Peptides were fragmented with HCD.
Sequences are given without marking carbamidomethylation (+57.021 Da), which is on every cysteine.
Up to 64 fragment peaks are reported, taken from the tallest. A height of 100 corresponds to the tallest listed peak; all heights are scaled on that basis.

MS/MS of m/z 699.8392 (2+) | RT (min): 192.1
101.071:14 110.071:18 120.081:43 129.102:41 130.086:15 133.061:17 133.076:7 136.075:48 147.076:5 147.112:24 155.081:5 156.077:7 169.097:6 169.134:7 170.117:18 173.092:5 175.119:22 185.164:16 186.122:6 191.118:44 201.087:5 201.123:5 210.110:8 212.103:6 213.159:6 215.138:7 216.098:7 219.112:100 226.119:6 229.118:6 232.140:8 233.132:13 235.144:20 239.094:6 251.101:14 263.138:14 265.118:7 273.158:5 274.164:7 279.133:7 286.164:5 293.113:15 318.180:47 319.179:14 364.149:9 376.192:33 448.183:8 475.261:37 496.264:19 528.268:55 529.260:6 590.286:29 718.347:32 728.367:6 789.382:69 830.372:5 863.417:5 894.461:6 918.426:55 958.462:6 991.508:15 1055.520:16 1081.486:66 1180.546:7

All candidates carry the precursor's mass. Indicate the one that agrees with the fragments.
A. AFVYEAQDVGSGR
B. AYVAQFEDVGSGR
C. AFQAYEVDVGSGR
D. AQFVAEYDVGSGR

Result: A, AFVYEAQDVGSGR. Matches (b and y ions) = 12 for A, 5 for B, 7 for C and 5 for D.

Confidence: very strong, 99%
Labelled peaks:
219.112,b2
789.382,y8
1081.486,y10
918.426,y9
136.075,imm. Y
318.180,b3
191.118,a2
120.081,imm. F
475.261,y5
376.192,y4
718.347,y7
590.286,y6
175.119,y1
235.144,int(VY-CO)
293.113,int(YE)
101.071,imm. Q
263.138,int(VY)
364.149,int(YEA)
232.140,y2
1180.546,y11
265.118,int(YE-CO)
173.092,int(EA-CO)
201.087,int(EA)